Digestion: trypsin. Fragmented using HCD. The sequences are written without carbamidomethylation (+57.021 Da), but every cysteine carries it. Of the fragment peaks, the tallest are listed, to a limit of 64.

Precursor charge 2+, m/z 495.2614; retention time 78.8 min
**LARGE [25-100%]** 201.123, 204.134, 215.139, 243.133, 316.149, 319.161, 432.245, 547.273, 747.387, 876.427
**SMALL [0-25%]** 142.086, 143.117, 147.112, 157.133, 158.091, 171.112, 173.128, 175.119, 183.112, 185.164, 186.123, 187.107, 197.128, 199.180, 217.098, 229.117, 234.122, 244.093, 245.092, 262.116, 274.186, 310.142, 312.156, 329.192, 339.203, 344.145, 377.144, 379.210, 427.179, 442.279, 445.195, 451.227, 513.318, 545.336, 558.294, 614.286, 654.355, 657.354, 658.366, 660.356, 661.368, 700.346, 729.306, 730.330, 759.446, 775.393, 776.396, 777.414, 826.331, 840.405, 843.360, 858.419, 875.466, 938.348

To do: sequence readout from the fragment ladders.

Converting the precursor at m/z 495.2614 (2+) to neutral mass gives 988.508 Da.

Reading the y ions from the C-terminus, with water plus a proton (19.018) as the start:
y1 147.112: +128.094 = K
y2 204.134: +57.022 = G
y3 319.161: +115.027 = D
y4 432.245: +113.084 = L/I
y5 547.273: +115.028 = D
y6 660.356: +113.083 = L/I
y7 747.387: +87.031 = S
y8 876.427: +129.040 = E
Last y ion to whole peptide (MH+): 113.09 = L/I

Peptide matched to the spectrum: LESLDLDGK, computed mass 988.508 Da. Note that the steps do not separate L from I.

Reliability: high
Explained peaks:
147.112,y1
173.128,SL-CO internal
183.112,SL-H2O internal
186.123,y2-H2O
187.107,y2-NH3
201.123,SL internal
204.134,y2
215.139,a2
229.117,LD internal
243.133,b2
312.156,b3-H2O
316.149,SLD internal
319.161,y3
344.145,DLD internal
432.245,y4
445.195,ESLD internal
547.273,y5
660.356,y6
747.387,y7
858.419,y8-H2O
876.427,y8